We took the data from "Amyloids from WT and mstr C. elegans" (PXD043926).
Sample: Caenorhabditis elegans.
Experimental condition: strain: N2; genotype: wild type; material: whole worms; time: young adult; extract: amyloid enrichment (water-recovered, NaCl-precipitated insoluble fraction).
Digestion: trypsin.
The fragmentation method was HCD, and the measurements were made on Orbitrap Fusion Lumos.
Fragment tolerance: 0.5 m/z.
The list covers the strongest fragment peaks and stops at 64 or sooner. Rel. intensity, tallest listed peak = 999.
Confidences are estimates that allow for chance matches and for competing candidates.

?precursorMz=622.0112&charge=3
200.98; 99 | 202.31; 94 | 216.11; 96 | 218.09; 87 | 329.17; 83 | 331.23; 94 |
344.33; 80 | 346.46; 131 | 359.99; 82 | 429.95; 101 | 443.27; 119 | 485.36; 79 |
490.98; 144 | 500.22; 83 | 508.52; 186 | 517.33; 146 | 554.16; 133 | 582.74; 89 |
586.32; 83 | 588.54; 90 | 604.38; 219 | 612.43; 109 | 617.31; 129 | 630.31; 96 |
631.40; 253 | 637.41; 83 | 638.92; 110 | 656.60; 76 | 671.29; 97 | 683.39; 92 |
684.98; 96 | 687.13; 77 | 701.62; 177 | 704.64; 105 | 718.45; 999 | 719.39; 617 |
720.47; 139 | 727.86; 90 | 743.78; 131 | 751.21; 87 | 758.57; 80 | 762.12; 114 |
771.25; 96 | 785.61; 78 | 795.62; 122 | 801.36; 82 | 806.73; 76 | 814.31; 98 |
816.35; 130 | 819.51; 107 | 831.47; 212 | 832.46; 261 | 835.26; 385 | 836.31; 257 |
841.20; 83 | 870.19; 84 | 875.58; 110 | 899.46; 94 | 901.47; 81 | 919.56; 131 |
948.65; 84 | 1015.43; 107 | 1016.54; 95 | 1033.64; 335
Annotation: 218.09 is y2 +AK; 331.23 is y3 +L; 631.40 is y6 +NSV; 718.45 is y7 +S; 831.47 is y8 +I; 216.11 is b3 +SGA; 832.46 is b8; 919.56 is b9 +S; 1033.64 is b10 +N; 617.31 is b12^2 +IS; 901.47 is b9-H2O; 758.57 is b15-H2O^2
Proposed peptide: SGAFKDLLSNISNSVLAK [near certain, 99%]
Modifications: none
Elemental formula: C82H138N22O27
Theoretical neutral mass: 1863.0102 Da
Protein: Elongation factor Ts, mitochondrial (tsfm-1, Q20819)
Protein's organism: Caenorhabditis elegans
Precursor neutral mass: 1863.012 Da
Order not shown by the fragments: S1-A3, F4-L8, N13-V15, A17-K18